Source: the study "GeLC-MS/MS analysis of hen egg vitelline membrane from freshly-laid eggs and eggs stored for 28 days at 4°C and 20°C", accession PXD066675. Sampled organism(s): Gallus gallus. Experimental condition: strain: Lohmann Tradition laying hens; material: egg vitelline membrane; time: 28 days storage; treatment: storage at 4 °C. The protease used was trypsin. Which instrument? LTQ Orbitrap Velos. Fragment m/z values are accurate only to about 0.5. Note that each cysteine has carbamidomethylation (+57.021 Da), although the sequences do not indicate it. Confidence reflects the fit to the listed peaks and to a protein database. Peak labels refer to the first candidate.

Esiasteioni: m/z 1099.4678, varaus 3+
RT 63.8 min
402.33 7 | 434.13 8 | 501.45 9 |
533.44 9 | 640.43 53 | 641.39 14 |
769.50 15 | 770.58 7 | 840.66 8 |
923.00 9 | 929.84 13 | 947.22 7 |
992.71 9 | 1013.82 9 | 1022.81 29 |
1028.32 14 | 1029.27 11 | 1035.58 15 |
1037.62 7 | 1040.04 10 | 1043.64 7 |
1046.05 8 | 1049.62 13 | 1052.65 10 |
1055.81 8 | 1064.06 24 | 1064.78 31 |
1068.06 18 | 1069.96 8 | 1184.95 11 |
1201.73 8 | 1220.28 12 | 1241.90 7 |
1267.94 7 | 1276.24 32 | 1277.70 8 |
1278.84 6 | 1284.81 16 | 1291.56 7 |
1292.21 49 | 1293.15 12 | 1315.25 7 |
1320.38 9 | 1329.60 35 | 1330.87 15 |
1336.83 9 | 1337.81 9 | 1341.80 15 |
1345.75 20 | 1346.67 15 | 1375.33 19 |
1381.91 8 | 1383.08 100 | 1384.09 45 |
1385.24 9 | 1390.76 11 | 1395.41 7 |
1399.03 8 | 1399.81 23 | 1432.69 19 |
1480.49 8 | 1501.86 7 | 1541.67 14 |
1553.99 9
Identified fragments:
- y(6), 640.43
- y(7) +E, 769.50
- y(9) +NC, 1043.64
- y(11) +TG, 1201.73
- y(12) +E, 1330.87
- y(18)^2+, 1069.96
- y(21)^2+ +GSR, 1220.28
- y(22)^2+ +E, 1284.81
- y(24)^2+ +PV, 1383.08
- b(3) +NTW[Dioxidation], 434.13
- b(4) +V, 533.44
- b(20)^2+, 1184.95
- b(7)-H2O, 840.66
- b(22)-H2O^2+, 1320.38
- y(6) isotope, 641.39
- y(7) isotope, 770.58
Interpretation: NTW[Dioxidation]VPVEGSRDVCNCCETGNCEPPALSR (0.35)
Observed mass: 3295.382 Da